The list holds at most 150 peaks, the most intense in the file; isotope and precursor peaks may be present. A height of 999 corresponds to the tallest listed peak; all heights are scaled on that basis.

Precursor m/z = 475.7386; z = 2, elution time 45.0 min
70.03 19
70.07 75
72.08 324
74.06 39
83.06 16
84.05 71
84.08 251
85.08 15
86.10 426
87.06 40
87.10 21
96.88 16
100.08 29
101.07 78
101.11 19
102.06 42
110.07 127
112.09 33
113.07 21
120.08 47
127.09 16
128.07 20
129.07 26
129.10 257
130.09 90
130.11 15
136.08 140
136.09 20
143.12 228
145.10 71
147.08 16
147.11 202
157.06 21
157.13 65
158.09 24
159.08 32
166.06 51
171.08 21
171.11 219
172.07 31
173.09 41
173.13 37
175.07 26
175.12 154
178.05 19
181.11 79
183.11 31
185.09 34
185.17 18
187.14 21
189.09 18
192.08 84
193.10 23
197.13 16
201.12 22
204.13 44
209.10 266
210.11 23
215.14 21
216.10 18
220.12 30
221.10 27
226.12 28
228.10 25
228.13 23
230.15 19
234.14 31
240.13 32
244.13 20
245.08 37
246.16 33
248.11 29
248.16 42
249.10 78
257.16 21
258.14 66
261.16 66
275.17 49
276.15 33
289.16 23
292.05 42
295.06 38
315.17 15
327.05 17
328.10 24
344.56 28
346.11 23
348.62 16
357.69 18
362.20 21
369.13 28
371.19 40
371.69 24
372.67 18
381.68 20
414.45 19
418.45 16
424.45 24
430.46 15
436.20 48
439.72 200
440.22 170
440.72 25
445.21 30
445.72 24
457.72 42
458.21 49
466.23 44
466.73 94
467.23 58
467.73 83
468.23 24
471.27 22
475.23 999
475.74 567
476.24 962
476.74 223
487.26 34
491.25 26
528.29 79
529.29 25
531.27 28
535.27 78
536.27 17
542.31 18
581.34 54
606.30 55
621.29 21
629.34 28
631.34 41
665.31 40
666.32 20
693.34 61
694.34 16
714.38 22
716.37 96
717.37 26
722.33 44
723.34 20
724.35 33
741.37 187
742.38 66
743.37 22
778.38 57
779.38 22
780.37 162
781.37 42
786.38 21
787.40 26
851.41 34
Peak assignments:
- imm. V, 72.08
- imm. N, 87.06
- imm. R-NH3, 112.09
- a2, 143.12
- y1-NH3, 158.09
- b2, 171.11
- y1, 175.12
- a3, 230.15
- b3-H2O, 240.13
- b3, 258.14
- y2, 289.16
- y7-H2O++, 381.68
- y3, 436.20
- y4-CH4SO, 471.27
- precursor++, 475.74
- y4, 535.27
- y4 isotope, 536.27
- y5-CH4SO, 542.31
- y5, 606.30
- y6-CH4SO, 629.34
- y6, 693.34
- y6 isotope, 694.34
- y7-CH4SO, 716.37
- y7-CH4SO isotope, 717.37
- y7, 780.37
- y7 isotope, 781.37
- y8, 851.41
Best hit: VASSAVM[Oxidation]NR
Est. probability: 99%
Runners-up: none found
Mods: oxidation on M7; Elemental formula: C37H67N13O14S; Calculated monoisotopic mass: 949.4651 Da; Backbone bonds with an ion: 8 of 8; Source protein: Nucleoporin NUP2 (NUP2, P32499); Protein positions: 30-38; Protein's organism: Saccharomyces cerevisiae; Residues the ladder does not order: none

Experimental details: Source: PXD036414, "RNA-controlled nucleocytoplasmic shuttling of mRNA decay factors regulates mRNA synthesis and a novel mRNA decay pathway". Taxonomy: Saccharomyces cerevisiae. The study asks how nucleocytoplasmic shuttling of the yeast mRNA decay factor Xrn1, imported by the karyopherin Kap120 through two nuclear localization sequences, controls mRNA synthesis and decay. Proteomics runs profile the interactome of FLAG-tagged Xrn1 purified from yeast. Recorded for this sample: treatment: anti-FLAG pull-down (bait Xrn1-FLAG); extract: SDS-PAGE in-gel tryptic digest. For digestion, trypsin was used. Instrument: Q Exactive; fragmentation: HCD.